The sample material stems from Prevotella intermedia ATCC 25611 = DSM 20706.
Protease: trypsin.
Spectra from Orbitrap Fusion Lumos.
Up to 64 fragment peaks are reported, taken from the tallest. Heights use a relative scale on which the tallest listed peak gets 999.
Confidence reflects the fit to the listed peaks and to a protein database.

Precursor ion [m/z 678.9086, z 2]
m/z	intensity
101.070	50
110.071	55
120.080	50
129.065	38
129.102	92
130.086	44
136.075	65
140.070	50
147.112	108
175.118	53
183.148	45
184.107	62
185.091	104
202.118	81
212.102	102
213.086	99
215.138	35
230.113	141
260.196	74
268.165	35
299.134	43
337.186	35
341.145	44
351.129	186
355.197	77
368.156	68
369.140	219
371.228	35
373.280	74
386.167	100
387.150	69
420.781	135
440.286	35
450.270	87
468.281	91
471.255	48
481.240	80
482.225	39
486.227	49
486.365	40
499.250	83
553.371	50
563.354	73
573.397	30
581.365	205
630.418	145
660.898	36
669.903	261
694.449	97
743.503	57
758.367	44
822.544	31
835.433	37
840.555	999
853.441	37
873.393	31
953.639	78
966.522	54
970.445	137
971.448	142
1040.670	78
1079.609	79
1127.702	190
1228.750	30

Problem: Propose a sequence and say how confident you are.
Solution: QTSSLPLGSILIK [firm]

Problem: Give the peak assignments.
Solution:
101.070 → a1
129.102 → y1-H2O
130.086 → y1-NH3
147.112 → y1
202.118 → a2
212.102 → b2-H2O
213.086 → b2-NH3
230.113 → b2
260.196 → y2
268.165 → int(PLG)
299.134 → b3-H2O
355.197 → int(PLGS)
371.228 → int(LGSI)
373.280 → y3
386.167 → b4-H2O
387.150 → b4-NH3
420.781 → y8++
468.281 → int(PLGSI)
486.365 → y4
499.250 → b5-H2O
573.397 → y5
581.365 → int(PLGSIL)
630.418 → y6
669.903 → precursor-H2O++
743.503 → y7
822.544 → y8-H2O
840.555 → y8
853.441 → b9-H2O
953.639 → y9
966.522 → b10-H2O
1040.670 → y10
1079.609 → b11-H2O
1127.702 → y11
1228.750 → y12

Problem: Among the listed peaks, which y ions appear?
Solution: y1, y2, y3, y4, y5, y6, y7, y8, y9, y10, y11 and y12.